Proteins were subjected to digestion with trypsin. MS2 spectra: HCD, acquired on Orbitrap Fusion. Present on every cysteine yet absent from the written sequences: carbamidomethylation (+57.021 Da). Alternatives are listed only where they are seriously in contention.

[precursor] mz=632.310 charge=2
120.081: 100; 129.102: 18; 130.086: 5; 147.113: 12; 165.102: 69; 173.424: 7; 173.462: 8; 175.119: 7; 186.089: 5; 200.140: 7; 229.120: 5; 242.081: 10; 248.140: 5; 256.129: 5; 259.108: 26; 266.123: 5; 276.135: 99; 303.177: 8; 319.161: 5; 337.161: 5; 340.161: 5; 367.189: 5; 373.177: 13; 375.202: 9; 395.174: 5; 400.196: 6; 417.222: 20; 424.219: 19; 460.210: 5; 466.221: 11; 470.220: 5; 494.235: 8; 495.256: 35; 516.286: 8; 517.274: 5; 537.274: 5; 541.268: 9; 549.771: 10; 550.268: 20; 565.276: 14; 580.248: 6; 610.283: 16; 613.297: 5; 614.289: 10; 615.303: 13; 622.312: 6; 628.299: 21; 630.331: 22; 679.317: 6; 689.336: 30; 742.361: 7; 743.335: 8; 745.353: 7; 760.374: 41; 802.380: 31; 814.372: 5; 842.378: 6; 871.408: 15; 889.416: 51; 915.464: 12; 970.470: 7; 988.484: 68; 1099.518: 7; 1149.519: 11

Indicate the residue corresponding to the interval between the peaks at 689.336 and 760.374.
Taking the difference yields 71.038, in agreement with alanine (A), residue mass 71.037.

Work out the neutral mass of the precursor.
Applying (m/z − 1.00728) × 2 yields 1262.605 Da.

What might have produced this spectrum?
{"FQVEAGHAGGYK": "almost certain"}

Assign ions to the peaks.
Imm-F at 120.081, b2 at 276.135, y10 at 988.484, y9 at 889.416, y8 at 760.374, y5 at 495.256, y7 at 689.336, b2-NH3 at 259.108, y4 at 424.219, y1-H2O at 129.102, y9-H2O at 871.408, y1 at 147.113, y11-H2O++ at 549.771, b6-H2O at 614.289, b3 at 375.202, y11-NH3 at 1099.518, y10-H2O at 970.470, internal-AGH at 266.123, internal-AGHA at 337.161, internal-AGG at 186.089, y1-NH3 at 130.086, a2 at 248.140, internal-VE at 229.120

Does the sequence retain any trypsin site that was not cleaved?
The peptide contains none.

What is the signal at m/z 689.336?
mz=689.336; ion=y7; description=the last 7 residues (GHAGGYK), charge 1+

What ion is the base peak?
At m/z 120.081: Imm-F, corresponding to the immonium ion of phenylalanine.

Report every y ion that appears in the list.
y1, y4, y5, y7, y8, y9 and y10.